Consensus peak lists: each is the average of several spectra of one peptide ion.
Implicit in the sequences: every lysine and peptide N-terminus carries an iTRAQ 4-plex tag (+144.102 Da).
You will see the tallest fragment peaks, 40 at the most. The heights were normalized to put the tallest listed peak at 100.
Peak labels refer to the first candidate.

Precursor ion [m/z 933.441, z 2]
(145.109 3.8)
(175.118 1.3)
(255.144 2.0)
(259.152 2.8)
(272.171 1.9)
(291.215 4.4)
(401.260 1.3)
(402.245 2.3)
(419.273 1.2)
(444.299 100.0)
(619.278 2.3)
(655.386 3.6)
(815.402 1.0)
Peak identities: whole tag = 145.109; y(6) = 655.386; b(1) = 259.152; b(5) = 619.278; y(2)-NH3 = 255.144; y(2) = 272.171; y(1) = 175.118
Ranking:
  NSTGDEAYNDNGLVPR (confidence 90%)
Formula: C74[13C]3H120N23[15N]O30
Species: Arabidopsis thaliana

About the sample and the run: The sample was prepared from Arabidopsis thaliana. The technique used to fragment the peptides was HCD.